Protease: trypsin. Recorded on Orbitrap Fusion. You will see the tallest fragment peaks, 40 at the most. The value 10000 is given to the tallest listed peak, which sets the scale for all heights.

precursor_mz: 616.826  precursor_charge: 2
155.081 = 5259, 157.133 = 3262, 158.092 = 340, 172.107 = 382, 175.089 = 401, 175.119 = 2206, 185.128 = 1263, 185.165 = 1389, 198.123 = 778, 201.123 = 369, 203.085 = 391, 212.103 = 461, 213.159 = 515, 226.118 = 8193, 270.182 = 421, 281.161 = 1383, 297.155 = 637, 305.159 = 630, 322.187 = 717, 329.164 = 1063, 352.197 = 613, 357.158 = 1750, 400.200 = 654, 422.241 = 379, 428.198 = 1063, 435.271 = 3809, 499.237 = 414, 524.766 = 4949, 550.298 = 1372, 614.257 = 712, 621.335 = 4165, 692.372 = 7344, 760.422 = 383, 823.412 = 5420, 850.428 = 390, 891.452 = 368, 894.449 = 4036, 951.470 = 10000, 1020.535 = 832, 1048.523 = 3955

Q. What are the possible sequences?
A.
#1 ALPGAMAADIFR | near certain

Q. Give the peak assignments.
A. 155.081 is internal PG, 157.133 is a2, 158.092 is y1-NH3, 175.089 is internal AM-CO, 175.119 is y1, 185.128 is b2, 203.085 is internal AM, 226.118 is internal PGA, 305.159 is y2-NH3, 322.187 is y2, 357.158 is internal PGAM, 428.198 is internal PGAMA, 435.271 is y3, 524.766 is y10^2, 550.298 is y4, 621.335 is y5, 692.372 is y6, 823.412 is y7, 894.449 is y8, 951.470 is y9, 1048.523 is y10

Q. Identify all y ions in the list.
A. y1, y2, y3, y4, y5, y6, y7, y8, y9 and y10.

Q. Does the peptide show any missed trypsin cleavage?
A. None.

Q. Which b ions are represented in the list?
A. b2.

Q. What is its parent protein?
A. Uncharacterized protein (SPO2769, Q5LPT0, Ruegeria pomeroyi), residues 85 to 96.